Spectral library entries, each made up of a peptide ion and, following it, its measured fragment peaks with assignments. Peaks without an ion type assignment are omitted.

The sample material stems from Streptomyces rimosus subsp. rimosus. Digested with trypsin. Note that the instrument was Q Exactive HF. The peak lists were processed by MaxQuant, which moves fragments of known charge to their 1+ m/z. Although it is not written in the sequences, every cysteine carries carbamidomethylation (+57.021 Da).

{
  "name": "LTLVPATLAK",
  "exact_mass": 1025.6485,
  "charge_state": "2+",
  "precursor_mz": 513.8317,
  "m_z": [86.0973,72.0818,600.3739,129.1028,215.1394,187.1447,197.1294,310.2131,84.0817,201.1240,74.0610,147.1133,457.2938,812.5220,699.4464,130.0869,270.1453,383.2315],
  "rel_int": [100,45,29,18,12,11,11,10,9,9,8,7,7,5,5,4,4,4],
  "ion": ["imm L/I","imm V","y6","y1-18","b2","a2","b2-18","b3-18","imm K-17","y2-17","imm T","y1","y9^2","y8","y7","y1-17","internal PAT","internal PATL"]
}
Estimated confidence: 99%

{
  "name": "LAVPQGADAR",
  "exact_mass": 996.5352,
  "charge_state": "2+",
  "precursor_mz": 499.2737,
  "m_z": [714.3543,86.0973,70.0661,72.0817,175.1195,185.1291,246.1567,171.1131,143.1183,84.0452,489.2427,226.1187,157.1336,101.0713,158.0924,169.1338,361.1854,197.1284,382.2086],
  "rel_int": [100,89,78,64,50,47,28,18,17,15,14,13,12,10,9,9,7,7,7],
  "ion": ["y7","imm L/I","imm P","imm V","y1","b2","y2","internal AV","internal AV-28","imm Q-17","y5","internal PQ","a2","imm Q","y1-17","internal VP-28","y3","internal VP","internal VPQG"]
}
Estimated confidence: 99%